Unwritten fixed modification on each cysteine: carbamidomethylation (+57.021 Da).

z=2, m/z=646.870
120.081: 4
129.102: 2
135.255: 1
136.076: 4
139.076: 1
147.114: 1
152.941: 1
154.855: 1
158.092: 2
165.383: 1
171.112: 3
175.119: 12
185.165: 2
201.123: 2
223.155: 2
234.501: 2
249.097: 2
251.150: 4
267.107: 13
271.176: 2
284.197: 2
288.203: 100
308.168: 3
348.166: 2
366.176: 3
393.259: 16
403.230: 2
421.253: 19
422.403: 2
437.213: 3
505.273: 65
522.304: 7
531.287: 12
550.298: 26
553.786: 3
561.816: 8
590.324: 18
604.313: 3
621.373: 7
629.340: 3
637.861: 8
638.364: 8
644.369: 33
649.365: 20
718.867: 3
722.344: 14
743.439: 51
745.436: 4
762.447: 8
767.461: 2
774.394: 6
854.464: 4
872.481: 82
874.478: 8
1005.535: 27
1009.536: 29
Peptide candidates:
1. LGLHQ[Deamidated]VLQDLR (prob. 0.99)
PTMs: deamidation on Q5 | Elemental formula: C57H97N17O17 | Calculated mass: 1291.7248 Da | Matched intensity: 89% | Taxon: Homo sapiens | Observed mass: 1291.725 Da | Residues the ladder does not order: none
Peak assignments:
m/z 175.12: y1
m/z 288.20: y2
m/z 403.23: y3
m/z 531.29: y4
m/z 644.37: y5
m/z 743.44: y6
m/z 872.48: y7
m/z 1009.54: y8
m/z 505.27: y8^2
m/z 561.82: y9^2
m/z 590.32: y10^2
m/z 171.11: b2
m/z 284.20: b3
m/z 421.25: b4
m/z 550.30: b5
m/z 649.37: b6
m/z 762.45: b7
m/z 1005.54: b9
m/z 158.09: y1-NH3
m/z 271.18: y2-NH3
m/z 854.46: y7-H2O
m/z 393.26: a4
m/z 522.30: a5
m/z 621.37: a6
m/z 637.86: precursor-H2O^2
m/z 223.16: internal LH-CO
m/z 251.15: internal LH
m/z 267.11: internal HQ[Deamidated]
m/z 308.17: internal GLH
m/z 366.18: internal HQ[Deamidated]V
m/z 437.21: internal GLHQ[Deamidated]
m/z 638.36: precursor-H2O^2 13C

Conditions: The sample is from Homo sapiens. Conditions of this sample: run type: fraction series; strain: HEK293; material: cells; fraction: 19. The enzyme used for digestion was trypsin. Note that fragmentation was by HCD.